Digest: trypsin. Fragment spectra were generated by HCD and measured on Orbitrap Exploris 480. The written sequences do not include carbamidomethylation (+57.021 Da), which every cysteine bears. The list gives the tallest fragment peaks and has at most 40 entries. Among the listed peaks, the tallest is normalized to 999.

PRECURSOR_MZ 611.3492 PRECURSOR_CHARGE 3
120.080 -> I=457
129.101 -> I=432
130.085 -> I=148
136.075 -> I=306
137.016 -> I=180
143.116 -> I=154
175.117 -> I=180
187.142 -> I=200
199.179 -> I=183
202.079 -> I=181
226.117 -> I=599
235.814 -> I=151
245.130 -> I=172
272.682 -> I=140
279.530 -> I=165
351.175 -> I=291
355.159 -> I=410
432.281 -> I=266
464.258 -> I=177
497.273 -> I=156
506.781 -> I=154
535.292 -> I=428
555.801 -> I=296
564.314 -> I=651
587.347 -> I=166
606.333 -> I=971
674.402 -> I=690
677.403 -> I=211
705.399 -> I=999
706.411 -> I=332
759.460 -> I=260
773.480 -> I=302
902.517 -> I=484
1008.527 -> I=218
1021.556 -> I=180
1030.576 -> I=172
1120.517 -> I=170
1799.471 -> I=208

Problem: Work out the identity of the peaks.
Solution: y4+ = 432.281, y6+ = 674.402, y7+ = 773.480, y8+ = 902.517, y9+ = 1030.576, y10++ = 564.314, b3+ = 351.175, b4+ = 464.258, b5+ = 535.292, b6+ = 606.333, b7+ = 705.399, y1-H2O+ = 129.101, y1-NH3+ = 130.085, y9-H2O++ = 506.781, y10-NH3++ = 555.801, a7+ = 677.403, internal-PQ = 226.117, internal-PQE = 355.159

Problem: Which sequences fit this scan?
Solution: NVHIAAVPQEVLETLAK (0.99)

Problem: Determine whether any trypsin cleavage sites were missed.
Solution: No missed cleavages.

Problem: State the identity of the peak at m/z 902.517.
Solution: It is y8+ at m/z 902.517: the last 8 residues (EVLETLAK), charge 1+.

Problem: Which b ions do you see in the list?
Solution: b3, b4, b5, b6 and b7.

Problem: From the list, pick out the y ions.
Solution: y4, y6, y7, y8, y9 and y10.